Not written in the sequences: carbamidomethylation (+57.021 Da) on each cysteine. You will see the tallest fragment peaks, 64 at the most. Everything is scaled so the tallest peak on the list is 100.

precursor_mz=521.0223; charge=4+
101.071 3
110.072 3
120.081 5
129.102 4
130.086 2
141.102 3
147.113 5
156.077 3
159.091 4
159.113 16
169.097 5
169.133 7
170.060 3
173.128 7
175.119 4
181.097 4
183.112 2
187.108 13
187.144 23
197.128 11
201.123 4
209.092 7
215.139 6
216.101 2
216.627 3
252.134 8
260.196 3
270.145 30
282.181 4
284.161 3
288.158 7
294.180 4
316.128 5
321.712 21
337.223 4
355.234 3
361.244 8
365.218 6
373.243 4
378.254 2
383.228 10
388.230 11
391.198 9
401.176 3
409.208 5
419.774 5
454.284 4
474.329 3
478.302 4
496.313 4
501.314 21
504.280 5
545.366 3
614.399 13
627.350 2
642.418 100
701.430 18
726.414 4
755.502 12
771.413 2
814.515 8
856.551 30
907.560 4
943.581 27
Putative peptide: TLDPNSAFLHTLDQQKPR
Posterior probability: 0.55
Runners-up: VSSLLNRMANYTNLTQGAK (prob. 0.15)
The evidence is split between these peptides.
Measured neutral mass: 2080.060 Da
Annotation for the first candidate:
101.071 3 imm Q
110.072 3 imm H
120.081 5 imm F
129.102 4 unassigned
130.086 2 unassigned
141.102 3 unassigned
147.113 5 unassigned
156.077 3 unassigned
159.091 4 unassigned
159.113 16 unassigned
169.097 5 unassigned
169.133 7 unassigned
170.060 3 unassigned
173.128 7 unassigned
175.119 4 y1
181.097 4 unassigned
183.112 2 unassigned
187.108 13 unassigned
187.144 23 a2
197.128 11 b2-H2O
201.123 4 unassigned
209.092 7 unassigned
215.139 6 b2
216.101 2 unassigned
216.627 3 unassigned
252.134 8 unassigned
260.196 3 unassigned
270.145 30 unassigned
282.181 4 unassigned
284.161 3 unassigned
288.158 7 unassigned
294.180 4 unassigned
316.128 5 unassigned
321.712 21 unassigned
337.223 4 unassigned
355.234 3 unassigned
361.244 8 unassigned
365.218 6 unassigned
373.243 4 unassigned
378.254 2 unassigned
383.228 10 unassigned
388.230 11 unassigned
391.198 9 unassigned
401.176 3 unassigned
409.208 5 b4-H2O
419.774 5 unassigned
454.284 4 unassigned
474.329 3 unassigned
478.302 4 unassigned
496.313 4 unassigned
501.314 21 unassigned
504.280 5 unassigned
545.366 3 unassigned
614.399 13 unassigned
627.350 2 unassigned
642.418 100 unassigned
701.430 18 unassigned
726.414 4 unassigned
755.502 12 unassigned
771.413 2 y6
814.515 8 unassigned
856.551 30 unassigned
907.560 4 unassigned
943.581 27 unassigned
Another precursor seems to contribute: VSTLPAITLK [z=2] - y1 147.113, b2 187.108, y2 260.196, b3 288.158, y3 361.244, y4 474.329, y5 545.366, y6 642.418, y7 755.502, y8 856.551, y9 943.581

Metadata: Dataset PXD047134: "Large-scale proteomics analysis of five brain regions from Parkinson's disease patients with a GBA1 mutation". Sample species: Homo sapiens. Recorded for this sample: material: brain tissue; clinical group: idiopathic Parkinson's disease. The proteins were cleaved with trypsin. Acquisition: HCD on Q Exactive HF.